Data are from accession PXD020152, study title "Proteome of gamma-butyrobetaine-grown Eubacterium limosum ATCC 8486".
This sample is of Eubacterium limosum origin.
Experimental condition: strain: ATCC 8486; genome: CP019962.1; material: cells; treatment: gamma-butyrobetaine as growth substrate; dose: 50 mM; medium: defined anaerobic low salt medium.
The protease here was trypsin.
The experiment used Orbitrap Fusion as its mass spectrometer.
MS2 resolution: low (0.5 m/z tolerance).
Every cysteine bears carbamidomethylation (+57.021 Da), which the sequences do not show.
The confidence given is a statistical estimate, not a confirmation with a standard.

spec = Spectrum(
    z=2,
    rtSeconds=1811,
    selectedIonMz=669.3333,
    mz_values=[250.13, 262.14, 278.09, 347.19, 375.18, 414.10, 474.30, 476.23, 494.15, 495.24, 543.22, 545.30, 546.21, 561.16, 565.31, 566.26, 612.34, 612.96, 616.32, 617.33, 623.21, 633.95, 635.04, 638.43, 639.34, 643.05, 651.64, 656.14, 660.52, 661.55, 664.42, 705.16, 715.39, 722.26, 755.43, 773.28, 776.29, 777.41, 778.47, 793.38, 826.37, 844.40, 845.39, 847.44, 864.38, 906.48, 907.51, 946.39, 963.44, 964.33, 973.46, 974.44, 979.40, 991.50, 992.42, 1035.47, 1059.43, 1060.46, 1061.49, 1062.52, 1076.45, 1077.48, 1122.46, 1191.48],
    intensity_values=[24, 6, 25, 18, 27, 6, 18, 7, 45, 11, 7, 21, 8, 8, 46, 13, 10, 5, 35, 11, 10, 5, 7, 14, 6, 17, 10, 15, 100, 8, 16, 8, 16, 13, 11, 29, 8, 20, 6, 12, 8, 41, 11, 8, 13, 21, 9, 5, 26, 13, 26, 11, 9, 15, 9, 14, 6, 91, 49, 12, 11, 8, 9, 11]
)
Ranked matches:
- NYSEEVAAVIDK | 0.99
Modified residues: none
Elemental formula: C58H92N14O22
Monoisotopic mass: 1336.6511 Da
Intensity explained: 68%
From protein: ATP-dependent zinc metalloprotease FtsH (ftsH, A0AAC9QTL7)
Protein positions: 547-558
Species: Eubacterium limosum
Neutral mass: 1336.652 Da
Residues whose order the peaks leave open: none
Peak identities:
250.13,a2+
262.14,y2+
278.09,b2+
347.19,b3-H2O+
375.18,y3+
474.30,y4+
476.23,b4-H2O+
494.15,b4+
495.24,b4+ isotope
545.30,y5+
546.21,y5+ isotope
612.34,y11++
616.32,y6+
617.33,y6+ isotope
623.21,b5+
660.52,parent-H2O++
705.16,b6-NH3+
715.39,y7+
722.26,b6+
776.29,b7-NH3+
793.38,b7+
844.40,y8+
845.39,y8+ isotope
864.38,b8+
946.39,b9-NH3+
963.44,b9+
964.33,b9+ isotope
973.46,y9+
974.44,y9+ isotope
1059.43,b10-NH3+
1060.46,y10+
1061.49,y10+ isotope
1076.45,b10+
1077.48,b10+ isotope
1191.48,b11+